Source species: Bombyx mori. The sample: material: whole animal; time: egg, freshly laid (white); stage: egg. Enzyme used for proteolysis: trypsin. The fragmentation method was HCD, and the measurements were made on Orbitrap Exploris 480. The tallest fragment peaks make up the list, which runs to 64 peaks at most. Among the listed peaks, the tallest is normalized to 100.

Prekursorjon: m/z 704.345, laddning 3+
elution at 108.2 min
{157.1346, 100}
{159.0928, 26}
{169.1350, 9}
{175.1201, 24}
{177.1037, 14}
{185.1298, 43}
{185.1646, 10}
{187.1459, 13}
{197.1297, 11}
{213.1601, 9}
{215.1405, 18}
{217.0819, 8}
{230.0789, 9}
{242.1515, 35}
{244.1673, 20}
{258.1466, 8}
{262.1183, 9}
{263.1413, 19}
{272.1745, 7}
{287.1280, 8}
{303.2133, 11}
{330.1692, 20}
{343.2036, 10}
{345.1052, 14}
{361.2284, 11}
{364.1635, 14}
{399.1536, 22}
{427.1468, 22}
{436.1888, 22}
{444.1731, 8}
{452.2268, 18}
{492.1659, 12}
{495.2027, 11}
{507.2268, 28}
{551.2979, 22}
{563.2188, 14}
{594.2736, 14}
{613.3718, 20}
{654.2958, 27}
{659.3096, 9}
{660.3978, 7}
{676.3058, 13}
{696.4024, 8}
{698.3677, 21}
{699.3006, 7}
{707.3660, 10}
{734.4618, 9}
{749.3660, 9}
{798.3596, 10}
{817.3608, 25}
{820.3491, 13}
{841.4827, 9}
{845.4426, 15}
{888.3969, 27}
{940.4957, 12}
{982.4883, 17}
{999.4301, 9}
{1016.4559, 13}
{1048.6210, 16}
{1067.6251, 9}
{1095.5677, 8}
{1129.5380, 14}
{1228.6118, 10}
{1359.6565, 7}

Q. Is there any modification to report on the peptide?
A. Yes, the peptide is modified: carbamidomethylation on C16.

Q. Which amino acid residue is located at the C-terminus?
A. K = lysine.

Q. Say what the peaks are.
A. 157.13 [a2], 185.13 [b2], 242.15 [b3], 258.15 [y2-H2O], 364.16 [int. PEH], 436.19 [y3], 495.20 [int. PEHM], 507.23 [y4], 594.27 [int. PEHMV], 654.30 [y5], 817.36 [y6], 888.40 [y7], 982.49 [b9], 999.43 [y8-NH3], 1016.46 [y8], 1095.57 [b10], 1129.54 [y9], 1228.61 [y10], 1359.66 [y11]

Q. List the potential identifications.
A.
1) ALGFPEHMVIQAYFAC(+57.02)EK, 99%

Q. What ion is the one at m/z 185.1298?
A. mz=185.1298; ion=b2; description=the first 2 residues (AL), charge 1+

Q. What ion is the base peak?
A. m/z 157.1346 is due to a2, that is, the first 2 residues (AL), charge 1+, minus CO.

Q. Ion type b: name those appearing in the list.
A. b2, b3, b9 and b10.